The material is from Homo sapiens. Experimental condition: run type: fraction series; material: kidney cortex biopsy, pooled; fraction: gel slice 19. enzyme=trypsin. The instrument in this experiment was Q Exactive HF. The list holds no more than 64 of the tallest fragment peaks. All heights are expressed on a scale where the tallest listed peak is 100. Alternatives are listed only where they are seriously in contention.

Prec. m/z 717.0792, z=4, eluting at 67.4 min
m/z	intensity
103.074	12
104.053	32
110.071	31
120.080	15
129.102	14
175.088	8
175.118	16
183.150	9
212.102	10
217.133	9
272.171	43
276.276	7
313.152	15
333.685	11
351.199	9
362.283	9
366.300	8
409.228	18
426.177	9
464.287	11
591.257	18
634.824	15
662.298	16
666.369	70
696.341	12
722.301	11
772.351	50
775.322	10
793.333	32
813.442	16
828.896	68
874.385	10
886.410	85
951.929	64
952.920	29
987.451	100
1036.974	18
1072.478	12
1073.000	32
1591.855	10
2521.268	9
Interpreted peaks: 175.118: y1 +R, 272.171: y2 +P, 409.228: y3 +H, 666.369: y6 +GSI, 333.685: y6²⁺, 813.442: y7 +F, 634.824: y11²⁺, 772.351: y13²⁺ +C[Carbamidomethyl]D, 828.896: y14²⁺ +L, 886.410: y15²⁺ +D, 951.929: y16²⁺ +M, 987.451: y17²⁺ +A, 1036.974: y18²⁺ +V, 591.257: b5, 722.301: b6 +M, 793.333: b7 +A, 426.177: b4-H2O, 775.322: b7-H2O, 874.385: b8-H2O, 212.102: int. PN, 662.298: int. PNTFMA, 104.053: imm M, 110.071: imm H, 120.080: imm F
Proposed sequence: MPNTFMAVAMDLC[Carbamidomethyl]DRDSPFGSIHPR
Confidence: firm
Other candidates: none close
Modifications: carbamidomethylation on C13
Elemental formula: C122H189N35O37S4
Calculated monoisotopic mass: 2864.2866 Da
Mass error: +0.4 ppm
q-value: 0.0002
Protein match: Sialate O-acetylesterase (SIAE, Q9HAT2)
Location: 355-379
Neutral mass: 2864.288 Da